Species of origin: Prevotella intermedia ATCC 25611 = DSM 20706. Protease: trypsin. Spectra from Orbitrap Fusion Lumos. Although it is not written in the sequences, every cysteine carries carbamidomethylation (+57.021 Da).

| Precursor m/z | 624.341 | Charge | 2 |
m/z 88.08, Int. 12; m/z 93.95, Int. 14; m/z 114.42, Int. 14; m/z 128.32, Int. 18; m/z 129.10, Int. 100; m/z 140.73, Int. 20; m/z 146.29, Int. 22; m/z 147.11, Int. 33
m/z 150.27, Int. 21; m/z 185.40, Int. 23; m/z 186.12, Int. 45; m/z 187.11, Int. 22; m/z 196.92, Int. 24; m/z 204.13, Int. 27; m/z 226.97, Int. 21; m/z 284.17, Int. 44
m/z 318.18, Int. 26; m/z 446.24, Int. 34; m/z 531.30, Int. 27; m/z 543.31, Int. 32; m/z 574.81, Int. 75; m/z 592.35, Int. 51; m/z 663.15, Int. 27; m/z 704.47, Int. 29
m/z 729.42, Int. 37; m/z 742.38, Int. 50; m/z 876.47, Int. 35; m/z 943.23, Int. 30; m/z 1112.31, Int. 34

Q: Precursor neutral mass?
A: 1246.667 Da, i.e. (m/z − 1.00728) × 2.

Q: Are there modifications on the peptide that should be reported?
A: Yes. Modification entry: oxidation on M5.

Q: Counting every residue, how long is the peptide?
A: Length: 12 residues.

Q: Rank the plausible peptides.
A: VSGKM(+15.99)LAVQNGK
Match probability: 0.99

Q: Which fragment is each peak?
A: 129.10 [y1-H2O], 147.11 [y1], 186.12 [y2-H2O], 187.11 [b2], 204.13 [y2], 318.18 [y3], 446.24 [y4], 574.81 [y11^2], 592.35 [precursor-CH4SO^2], 729.42 [y7], 876.47 [y8]

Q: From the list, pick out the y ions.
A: y1, y2, y3, y4, y7, y8 and y11.

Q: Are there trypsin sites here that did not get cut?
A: The number of missed sites is 1: after K4.

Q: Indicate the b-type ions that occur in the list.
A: b2.

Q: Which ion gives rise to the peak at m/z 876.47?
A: m/z 876.47 is due to y8, that is, the last 8 residues (MLAVQNGK), charge 1+.